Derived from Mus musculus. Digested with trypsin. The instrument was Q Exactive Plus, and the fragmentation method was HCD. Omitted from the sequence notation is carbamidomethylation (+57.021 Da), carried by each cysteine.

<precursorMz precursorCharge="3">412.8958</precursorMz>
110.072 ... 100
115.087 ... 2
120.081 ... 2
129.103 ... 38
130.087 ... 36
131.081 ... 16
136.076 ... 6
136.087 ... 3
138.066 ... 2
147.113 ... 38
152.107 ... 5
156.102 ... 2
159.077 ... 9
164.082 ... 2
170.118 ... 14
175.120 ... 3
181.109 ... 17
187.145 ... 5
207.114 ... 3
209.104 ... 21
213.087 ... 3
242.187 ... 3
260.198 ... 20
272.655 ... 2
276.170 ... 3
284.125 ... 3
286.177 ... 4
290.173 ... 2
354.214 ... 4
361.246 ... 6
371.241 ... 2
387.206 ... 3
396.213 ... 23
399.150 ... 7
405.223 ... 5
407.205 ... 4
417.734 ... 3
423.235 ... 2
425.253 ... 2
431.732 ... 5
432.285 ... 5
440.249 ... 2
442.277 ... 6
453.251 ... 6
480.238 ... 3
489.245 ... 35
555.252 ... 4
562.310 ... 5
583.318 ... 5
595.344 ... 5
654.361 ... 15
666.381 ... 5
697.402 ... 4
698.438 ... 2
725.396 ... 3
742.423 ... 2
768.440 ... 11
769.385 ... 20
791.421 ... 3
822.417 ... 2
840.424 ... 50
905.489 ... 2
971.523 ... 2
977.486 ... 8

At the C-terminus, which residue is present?
Lysine, symbol K.

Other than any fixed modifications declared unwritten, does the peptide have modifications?
Yes, it bears hydroxyisobutyrylation on K3.

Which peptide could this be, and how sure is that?
1) HAK[hydroxyisobutyryl]RPDADLK (confidence 0.90)

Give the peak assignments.
H immonium at 110.072; y1+ at 147.113; y1-H2O+ at 129.103; y1-NH3+ at 130.087; b8++ at 489.245; b6++ at 396.213; b2+ at 209.104; y2+ at 260.198; a2+ at 181.109; b8+ at 977.486; int. PDAD at 399.150; int. AK[hydroxyisobutyryl]R at 442.277; int. K[hydroxyisobutyryl]RPD at 583.318; b7++ at 431.732; b3-H2O+ at 405.223; b4-NH3+ at 562.310; int. AK[hydroxyisobutyryl] at 286.177; b6-H2O++ at 387.206; int. PD at 213.087; y2-H2O+ at 242.187; b8-H2O++ at 480.238; b6+ at 791.421; int. PDA at 284.125; int. K[hydroxyisobutyryl]R at 371.241; b4++ at 290.173; b3+ at 423.235